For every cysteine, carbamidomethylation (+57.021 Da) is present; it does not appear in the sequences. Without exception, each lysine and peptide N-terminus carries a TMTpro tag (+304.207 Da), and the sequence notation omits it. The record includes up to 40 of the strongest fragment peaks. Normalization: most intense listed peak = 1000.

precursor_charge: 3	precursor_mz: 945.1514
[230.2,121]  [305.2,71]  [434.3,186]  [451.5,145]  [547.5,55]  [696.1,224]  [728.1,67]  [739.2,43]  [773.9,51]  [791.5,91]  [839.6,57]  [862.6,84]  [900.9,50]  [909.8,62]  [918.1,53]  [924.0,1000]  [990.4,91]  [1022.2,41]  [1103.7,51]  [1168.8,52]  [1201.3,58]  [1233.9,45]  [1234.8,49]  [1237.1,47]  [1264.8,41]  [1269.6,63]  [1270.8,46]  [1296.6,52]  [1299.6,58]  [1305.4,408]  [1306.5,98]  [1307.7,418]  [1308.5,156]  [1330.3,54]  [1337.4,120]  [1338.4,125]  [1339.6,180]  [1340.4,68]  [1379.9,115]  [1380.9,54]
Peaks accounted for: y1 +K 451.5 | y10++ 728.1 | y16++ 1022.2 | b1 +E 434.3 | b4 +LED 791.5 | b5 +A 862.6 | b9 1264.8 | b10 +D 1379.9 | b15-H2O++ or b15-NH3++ 990.4 | b10 M+1 1380.9
Top hit: ELEDATETADAM[+15.9949]NREVSSLK
How sure: 90%
Runners-up: none found
Modified residues: oxidation on M12; Mass error: +0.5 ppm; Intensity explained: 19%; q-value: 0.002; Measured neutral mass: 2832.432 Da; Order taken from the database: L2-D4, T6-A9, A11-L19

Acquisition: Species of origin: Mus musculus. Cryopulverized cerebellum lysed by sonication, DTT/CAA, SP3 cleanup and on-bead Trypsin/LysC digestion; TMTpro labeling and high pH reverse phase fractionation; EASY-nLC 1200, 50 cm EASY-Spray column, Orbitrap Eclipse with MS2, SPS-MS3 or RTS-MS3 acquisition. The digest was prepared with trypsin. Acquired on Orbitrap Eclipse with HCD. The fragment scans are low resolution (about ±0.5 m/z).